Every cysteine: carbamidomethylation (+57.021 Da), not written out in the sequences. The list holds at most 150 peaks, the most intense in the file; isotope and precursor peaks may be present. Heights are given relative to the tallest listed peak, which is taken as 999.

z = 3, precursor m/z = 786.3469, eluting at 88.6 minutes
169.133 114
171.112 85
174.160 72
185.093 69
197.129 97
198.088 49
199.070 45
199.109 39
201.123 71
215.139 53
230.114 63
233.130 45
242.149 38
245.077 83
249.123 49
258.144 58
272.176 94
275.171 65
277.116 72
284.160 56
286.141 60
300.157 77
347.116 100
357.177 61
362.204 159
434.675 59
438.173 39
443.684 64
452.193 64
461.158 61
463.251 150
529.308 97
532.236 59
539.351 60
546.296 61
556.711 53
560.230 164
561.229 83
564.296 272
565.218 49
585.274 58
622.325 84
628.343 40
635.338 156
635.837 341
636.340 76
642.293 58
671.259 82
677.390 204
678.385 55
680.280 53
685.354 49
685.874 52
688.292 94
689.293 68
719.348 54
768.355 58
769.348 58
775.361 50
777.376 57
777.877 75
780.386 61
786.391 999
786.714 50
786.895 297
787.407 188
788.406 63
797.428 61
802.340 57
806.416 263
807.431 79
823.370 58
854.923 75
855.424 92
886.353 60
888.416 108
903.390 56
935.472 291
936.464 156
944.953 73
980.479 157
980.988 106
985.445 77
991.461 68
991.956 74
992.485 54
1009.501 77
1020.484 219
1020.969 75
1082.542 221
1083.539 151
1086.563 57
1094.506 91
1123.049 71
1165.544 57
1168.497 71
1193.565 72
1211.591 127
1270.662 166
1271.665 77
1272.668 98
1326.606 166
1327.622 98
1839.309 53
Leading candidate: WCNVQNTQDEFEELTTSQK (prob. 99%)
PTMs: only the fixed ones
Formula: C99H149N27O38S
Precursor error: -3.8 ppm
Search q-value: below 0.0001
From protein: Deoxycytidine kinase (Dck, G3I4C0)
Organism: Cricetulus griseus
Interpreted peaks:
  275.171 y2
  362.204 y3
  463.251 y4
  564.296 y5
  677.390 y6
  806.416 y7
  935.472 y8
  1082.542 y9
  1211.591 y10
  1326.606 y11
  347.116 b2
  461.158 b3
  560.230 b4
  688.292 b5
  802.340 b6
  903.390 b7
  258.144 y2-NH3
  546.296 y5-H2O
  1193.565 y10-H2O
  769.348 y13-H2O++
  671.259 b5-NH3
  886.353 b7-NH3
  532.236 a4
  561.229 b4 iso1
  689.293 b5 iso1
  1083.539 y9 iso1

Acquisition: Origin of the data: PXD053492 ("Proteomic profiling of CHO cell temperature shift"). Sample species: Cricetulus griseus. Conditions of this sample: strain: CHO-K1 (monoclonal antibody producing); material: cells; medium: SFM-II; treatment: temperature shift to 31 °C. Proteolysis: trypsin. Instrument: Orbitrap Eclipse (fragmentation by HCD).